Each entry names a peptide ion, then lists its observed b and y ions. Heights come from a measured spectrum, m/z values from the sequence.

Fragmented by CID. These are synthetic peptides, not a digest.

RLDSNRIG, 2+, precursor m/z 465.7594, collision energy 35
546.299(100) = y5
385.219(80) = b3
586.294(20) = b5
661.326(20) = y6
774.410(20) = y7
270.192(7) = b2
459.267(7) = y4
345.224(6) = y3
428.243(4) = b7^2+

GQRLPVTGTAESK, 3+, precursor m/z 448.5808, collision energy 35
326.200(100) = b6^2+
376.724(65) = b7^2+
693.341(58) = y7
592.294(43) = y6
347.174(38) = y7^2+
651.394(32) = b6
363.187(22) = y3
405.235(20) = b8^2+
234.145(16) = y2
276.666(15) = b5^2+
555.799(15) = b11^2+
434.225(12) = y4
535.272(12) = y5
455.272(9) = b4
579.828(9) = y11^2+
396.709(5) = y8^2+
342.188(4) = b3
501.777(4) = y10^2+
752.441(4) = b7
186.087(2) = b2
268.140(2) = y5^2+
296.650(2) = y6^2+
491.277(2) = b10^2+
599.315(2) = b12^2+
792.410(2) = y8

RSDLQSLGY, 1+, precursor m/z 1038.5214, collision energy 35
857.448(100) = b8
359.167(59) = b3
687.342(21) = b6
600.310(12) = b5
800.426(12) = b7
472.251(9) = b4
567.277(2) = y5
680.361(2) = y6
795.388(2) = y7

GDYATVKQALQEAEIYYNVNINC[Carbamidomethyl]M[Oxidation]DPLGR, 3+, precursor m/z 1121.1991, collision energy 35
1079.029(100) = b19^2+
978.413(68) = y8
1192.592(65) = b21^2+
1205.540(65) = y10
1565.728(36) = b27^2+
864.370(28) = y7
1304.609(22) = y11
442.277(21) = y4
1617.812(20) = b15
1091.497(19) = y9
1418.651(19) = y12
890.941(18) = b16^2+
752.868(17) = b14^2+
1029.494(15) = b18^2+
809.410(14) = b15^2+
972.473(13) = b17^2+
1250.086(13) = y21^2+
1047.547(10) = b10
1175.605(10) = b11
1581.715(10) = y13
1329.629(9) = b23^2+
1403.147(8) = b24^2+
1504.728(8) = b14
1595.271(8) = y27^2+
1780.875(8) = b16
557.304(7) = y5
704.340(6) = y6
791.361(6) = y13^2+
1136.050(6) = b20^2+
1375.685(6) = b13
1460.660(6) = b25^2+
652.828(5) = b12^2+
688.346(5) = b13^2+
863.426(5) = b8
872.893(5) = y14^2+
929.435(5) = y15^2+
934.463(5) = b9
993.956(5) = y16^2+
1744.778(5) = y14
607.272(4) = b6
1158.025(4) = y19^2+
709.829(3) = y12^2+
735.367(3) = b7
1513.739(3) = y26^2+
1943.938(3) = b17
407.156(2) = b4
508.204(2) = b5
1478.221(2) = y25^2+
1594.239(2) = b28^2+
588.306(1) = b11^2+
652.808(1) = y11^2+
1214.567(1) = y20^2+